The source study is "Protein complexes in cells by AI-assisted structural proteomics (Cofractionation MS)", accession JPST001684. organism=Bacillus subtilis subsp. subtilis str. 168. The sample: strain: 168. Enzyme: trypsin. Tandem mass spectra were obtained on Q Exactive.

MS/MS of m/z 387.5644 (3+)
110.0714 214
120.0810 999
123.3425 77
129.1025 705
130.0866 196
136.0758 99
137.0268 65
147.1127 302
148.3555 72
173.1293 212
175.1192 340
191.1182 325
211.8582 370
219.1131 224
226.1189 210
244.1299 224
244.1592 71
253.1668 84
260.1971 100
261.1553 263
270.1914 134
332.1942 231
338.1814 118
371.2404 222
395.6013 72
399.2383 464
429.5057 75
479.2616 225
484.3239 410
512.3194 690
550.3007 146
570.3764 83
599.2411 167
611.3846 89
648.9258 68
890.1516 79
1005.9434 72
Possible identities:
1. LREIVAFANK (99%)
Modified residues: none
Calculated monoisotopic mass: 1159.6713 Da
Matched intensity: 70%
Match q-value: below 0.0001
Source protein: Uncharacterized sugar kinase YdjE (ydjE, O34768)
Fragment ions: [(120.0810, "immonium F"), (129.1025, "y1-H2O"), (512.3194, "b4"), (399.2383, "b3"), (484.3239, "a4"), (191.1182, "b3-H2O²⁺"), (147.1127, "y1"), (261.1553, "y2"), (332.1942, "y3"), (479.2616, "y4"), (244.1299, "y2-NH3"), (219.1131, "AF internal"), (371.2404, "a3"), (130.0866, "y1-NH3"), (550.3007, "y5"), (270.1914, "b2"), (611.3846, "b5"), (253.1668, "b2-NH3")]